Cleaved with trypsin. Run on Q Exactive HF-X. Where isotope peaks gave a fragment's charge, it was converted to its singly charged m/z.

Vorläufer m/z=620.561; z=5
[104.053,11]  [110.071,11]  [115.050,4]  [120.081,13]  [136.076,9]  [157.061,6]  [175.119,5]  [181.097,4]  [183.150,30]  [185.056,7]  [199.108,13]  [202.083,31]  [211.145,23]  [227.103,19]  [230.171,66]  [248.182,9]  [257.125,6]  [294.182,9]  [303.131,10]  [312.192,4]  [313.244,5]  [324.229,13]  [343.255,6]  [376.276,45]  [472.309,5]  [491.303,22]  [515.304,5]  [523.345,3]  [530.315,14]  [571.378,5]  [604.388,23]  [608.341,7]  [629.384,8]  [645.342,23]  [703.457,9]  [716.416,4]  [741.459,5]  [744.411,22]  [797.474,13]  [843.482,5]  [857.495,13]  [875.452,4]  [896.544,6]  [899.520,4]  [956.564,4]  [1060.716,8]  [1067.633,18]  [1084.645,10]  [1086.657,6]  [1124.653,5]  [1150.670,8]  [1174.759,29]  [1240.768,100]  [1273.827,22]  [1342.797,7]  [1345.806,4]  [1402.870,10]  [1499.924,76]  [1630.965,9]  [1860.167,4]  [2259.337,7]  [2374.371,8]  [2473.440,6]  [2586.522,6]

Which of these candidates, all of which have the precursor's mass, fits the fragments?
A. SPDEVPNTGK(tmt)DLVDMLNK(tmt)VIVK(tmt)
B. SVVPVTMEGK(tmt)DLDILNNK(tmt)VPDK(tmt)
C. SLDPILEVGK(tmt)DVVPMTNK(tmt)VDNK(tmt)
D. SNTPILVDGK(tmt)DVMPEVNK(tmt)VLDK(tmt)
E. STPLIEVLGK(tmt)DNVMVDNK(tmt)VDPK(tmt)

Option D.

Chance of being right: 0.99
Matched peaks: 104.053 imm(M), 185.056 b2-NH3, 202.083 b2, 230.171 cleaved tag, 294.182 y3-NH3++, 303.131 b3, 312.192 int TPI, 324.229 int PIL, 376.276 y1, 491.303 y2, 530.315 int DGK(tmt), 571.378 int VNK(tmt), 604.388 y3, 608.341 b6-H2O, 629.384 int VDGK(tmt), 645.342 int DGK(tmt)D, 703.457 y4, 741.459 y9-H2O++, 797.474 int PEVNK(tmt), 896.544 int PEVNK(tmt)V, 1060.716 y5, 1174.759 y6, 1273.827 y7, 1402.870 y8, 1499.924 y9, 1630.965 y10, 2259.337 y14, 2374.371 y15, 2473.440 y16, 2586.522 y17